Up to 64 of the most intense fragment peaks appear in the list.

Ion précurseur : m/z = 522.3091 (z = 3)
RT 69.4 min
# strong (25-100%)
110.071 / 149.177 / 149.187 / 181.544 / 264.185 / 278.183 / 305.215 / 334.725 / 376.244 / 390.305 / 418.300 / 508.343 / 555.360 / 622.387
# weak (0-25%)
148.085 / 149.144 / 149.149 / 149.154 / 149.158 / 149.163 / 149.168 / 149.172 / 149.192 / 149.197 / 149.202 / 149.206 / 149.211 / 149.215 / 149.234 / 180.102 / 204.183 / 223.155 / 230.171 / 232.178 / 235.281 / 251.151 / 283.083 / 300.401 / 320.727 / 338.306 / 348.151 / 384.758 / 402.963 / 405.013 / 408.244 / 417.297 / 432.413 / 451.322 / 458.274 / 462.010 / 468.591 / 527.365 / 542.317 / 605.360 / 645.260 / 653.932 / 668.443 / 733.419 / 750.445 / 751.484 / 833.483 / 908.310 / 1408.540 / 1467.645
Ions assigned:
- b1, 418.300
- b2, 555.360
- b2 2+, 278.183
- H immonium, 110.071
- y2, 508.343
- intact tag, 305.215
- y3, 622.387
- b3 2+, 334.725
- a1, 390.305
- y1, 451.322
- a2, 527.365
- b4 2+, 408.244
- b3, 668.443
- y4-NH3, 733.419
- y3-NH3, 605.360
- y4, 750.445
- y5-CH4SO, 833.483
- int. HL-CO, 223.155
- b4-CH4SO, 751.484
- int. HL, 251.151
Interpretation: (tmtpro)-IHLM(ox)QNGK(tmtpro), probability 0.99
PTMs: a TMTpro tag on the N-terminus, oxidation on M4 and a TMTpro tag on K8; Elemental formula: C56[13C]14H119N15[15N]4O18S; Calculated monoisotopic mass: 1563.9052 Da; Precursor mass error: +0.2 ppm; Explained intensity: 53%; Backbone bonds with an ion: 7 of 7; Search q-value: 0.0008; Measured neutral mass: 1563.905 Da

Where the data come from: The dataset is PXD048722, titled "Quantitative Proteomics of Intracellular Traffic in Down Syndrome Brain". Biological source: Mus musculus. The study asks whether chronic fluoxetine treatment in young adulthood changes the synaptic proteome of the cerebral cortex in the Ts65Dn Down syndrome mouse model compared with euploid littermates. Male trisomic and euploid mice received fluoxetine or water from 28 to 88 days of age (4 per group), and synaptic fractions were compared by multiplexed quantitative proteomics. The sample: strain: Ts65Dn x B6C3F1 offspring; material: cerebral cortex synaptic fraction; extract: Triton-insoluble synaptic fraction. Digestion was done with trypsin. Instrument used: Orbitrap Fusion.